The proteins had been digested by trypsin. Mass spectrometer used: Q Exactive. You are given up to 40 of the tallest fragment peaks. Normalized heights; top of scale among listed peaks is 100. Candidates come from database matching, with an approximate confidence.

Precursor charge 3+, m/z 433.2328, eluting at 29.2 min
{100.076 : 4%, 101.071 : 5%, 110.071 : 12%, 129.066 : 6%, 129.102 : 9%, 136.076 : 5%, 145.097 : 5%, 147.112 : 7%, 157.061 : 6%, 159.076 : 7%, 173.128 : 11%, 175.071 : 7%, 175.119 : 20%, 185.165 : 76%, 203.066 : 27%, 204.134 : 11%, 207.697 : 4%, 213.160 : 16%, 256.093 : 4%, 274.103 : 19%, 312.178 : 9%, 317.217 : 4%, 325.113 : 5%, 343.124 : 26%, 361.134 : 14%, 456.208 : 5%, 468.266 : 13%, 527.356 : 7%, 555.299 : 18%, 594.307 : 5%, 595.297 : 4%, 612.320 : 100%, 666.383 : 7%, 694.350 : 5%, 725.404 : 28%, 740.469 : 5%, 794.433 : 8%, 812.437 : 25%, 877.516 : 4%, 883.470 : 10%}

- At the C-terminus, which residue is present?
  R = arginine.

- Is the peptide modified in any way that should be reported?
  Modifications to report: none.

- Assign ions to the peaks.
  * 175.119 = y1 +R
* 312.178 = y2 +H
* 468.266 = y4 +GV
* 555.299 = y5 +S
* 612.320 = y6 +G
* 725.404 = y7 +I
* 812.437 = y8 +S
* 883.470 = y9 +A
* 213.160 = b2 +LV
* 594.307 = y6-H2O
* 595.297 = y6-NH3
* 185.165 = a2
* 159.076 = internal AS
* 175.071 = internal SD-CO
* 203.066 = internal SD
* 256.093 = internal SDA-H2O
* 274.103 = internal SDA
* 361.134 = internal SDAS
* 110.071 = imm(H)

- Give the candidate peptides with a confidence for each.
  LVSDASIGSGVHR 0.99

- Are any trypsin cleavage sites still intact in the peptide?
  There are none.